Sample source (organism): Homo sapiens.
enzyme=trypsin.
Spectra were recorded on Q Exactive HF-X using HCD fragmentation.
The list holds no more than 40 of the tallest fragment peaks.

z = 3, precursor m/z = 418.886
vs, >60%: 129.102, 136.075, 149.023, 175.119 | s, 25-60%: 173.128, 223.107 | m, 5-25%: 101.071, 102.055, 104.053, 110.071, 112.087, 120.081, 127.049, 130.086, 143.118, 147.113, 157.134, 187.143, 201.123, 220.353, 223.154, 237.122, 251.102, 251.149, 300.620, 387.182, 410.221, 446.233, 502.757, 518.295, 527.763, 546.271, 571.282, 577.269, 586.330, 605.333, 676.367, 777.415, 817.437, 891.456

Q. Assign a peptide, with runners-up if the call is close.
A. LSYNTASNKTR, near certain, 99%

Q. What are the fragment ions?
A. 112.087 imm. R-NH3 | 136.075 imm. Y | 173.128 a2 | 175.119 y1 | 201.123 b2 | 446.233 y8(2+) | 518.295 y4 | 527.763 y9(2+) | 571.282 y10(2+) | 605.333 y5 | 676.367 y6 | 777.415 y7 | 891.456 y8

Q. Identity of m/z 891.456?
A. The signal at m/z 891.456 is annotated y8: the last 8 residues (NTASNKTR), charge 1+.

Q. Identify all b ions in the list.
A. b2.